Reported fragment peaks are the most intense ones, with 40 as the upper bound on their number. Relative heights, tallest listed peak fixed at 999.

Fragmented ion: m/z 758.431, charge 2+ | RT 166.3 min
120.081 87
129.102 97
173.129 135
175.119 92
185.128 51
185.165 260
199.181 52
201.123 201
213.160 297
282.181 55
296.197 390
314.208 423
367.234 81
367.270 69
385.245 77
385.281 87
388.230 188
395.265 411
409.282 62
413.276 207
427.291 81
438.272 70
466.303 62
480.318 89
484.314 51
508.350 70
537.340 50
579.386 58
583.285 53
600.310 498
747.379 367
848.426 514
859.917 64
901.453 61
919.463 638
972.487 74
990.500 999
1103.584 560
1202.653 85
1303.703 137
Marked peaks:
mz,ion
175.119,y1 +R
388.230,y3 +NV
600.310,y5 +PD
747.379,y6 +F
848.426,y7 +T
919.463,y8 +A
990.500,y9 +A
1103.584,y10 +I
1202.653,y11 +V
1303.703,y12 +T
213.160,b2 +LV
314.208,b3 +T
413.276,b4 +V
583.285,y5-NH3
901.453,y8-H2O
972.487,y9-H2O
296.197,b3-H2O
395.265,b4-H2O
508.350,b5-H2O
579.386,b6-H2O
185.165,a2
385.281,a4
173.129,internal-VT-CO
185.128,internal-IA
201.123,internal-VT
385.245,internal-TVIA
120.081,imm F
Best match: LVTVIAATFPDNVR
Match confidence: near certain, 99%
Other candidates: nothing close
Molecular formula: C69H114N18O20
Calculated mass: 1514.8457 Da
Intensity explained: 89%
Cleavages seen: 10 of 13
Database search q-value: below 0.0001
Species: Drosophila melanogaster
Measured neutral mass: 1514.847 Da

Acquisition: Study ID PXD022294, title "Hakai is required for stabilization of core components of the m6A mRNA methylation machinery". This sample is of Drosophila melanogaster origin. Sample conditions: strain: S2R+; material: cells; genotype: control knockdown (lacZ dsRNA). Digestion protease: trypsin. The fragmentation method was HCD, and the measurements were made on Q Exactive Plus.